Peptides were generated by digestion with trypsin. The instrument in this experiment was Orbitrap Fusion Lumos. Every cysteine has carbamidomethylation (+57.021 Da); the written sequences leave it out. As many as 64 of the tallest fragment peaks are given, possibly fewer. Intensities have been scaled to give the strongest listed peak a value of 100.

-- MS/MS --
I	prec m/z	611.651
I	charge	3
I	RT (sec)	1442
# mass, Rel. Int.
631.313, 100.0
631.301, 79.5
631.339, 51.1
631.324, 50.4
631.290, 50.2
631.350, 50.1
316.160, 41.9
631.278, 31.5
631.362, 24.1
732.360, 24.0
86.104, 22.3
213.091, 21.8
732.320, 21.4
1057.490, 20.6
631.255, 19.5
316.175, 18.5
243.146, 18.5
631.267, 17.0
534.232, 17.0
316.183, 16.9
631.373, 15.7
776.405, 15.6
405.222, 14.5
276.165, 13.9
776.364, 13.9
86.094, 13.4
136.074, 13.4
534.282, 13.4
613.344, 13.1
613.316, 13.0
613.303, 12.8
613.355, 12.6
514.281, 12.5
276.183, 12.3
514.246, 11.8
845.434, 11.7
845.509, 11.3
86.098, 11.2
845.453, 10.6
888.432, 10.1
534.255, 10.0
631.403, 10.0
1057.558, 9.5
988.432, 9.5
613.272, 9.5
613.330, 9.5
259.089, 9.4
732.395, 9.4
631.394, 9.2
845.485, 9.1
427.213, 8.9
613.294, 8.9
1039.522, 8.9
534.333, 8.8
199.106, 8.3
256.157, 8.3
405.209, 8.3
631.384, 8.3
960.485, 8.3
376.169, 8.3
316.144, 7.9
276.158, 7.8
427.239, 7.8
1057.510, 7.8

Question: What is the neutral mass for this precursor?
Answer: 1831.931 Da, from (m/z − 1.00728) × 3.

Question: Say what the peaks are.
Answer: 86.10 = immonium L/I | 136.07 = immonium Y | 256.16 = b3 | 276.17 = y2 | 316.16 = y5++ | 405.21 = y3 | 427.21 = internal PDLT | 514.25 = b5 | 534.26 = y4 | 613.29 = y5-H2O | 613.32 = b6 | 631.30 = y5 | 732.36 = y6 | 776.36 = b7 | 845.43 = y7 | 960.49 = y8 | 988.43 = b9 | 1039.52 = y9-H2O | 1057.51 = y9

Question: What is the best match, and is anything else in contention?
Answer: {"AALEEVYPDLTPEETR": "very high, 99%"}

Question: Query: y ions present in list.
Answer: y2, y3, y4, y5, y6, y7, y8 and y9.

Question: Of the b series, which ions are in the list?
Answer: b3, b5, b6, b7 and b9.

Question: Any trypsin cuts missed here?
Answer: No missed sites.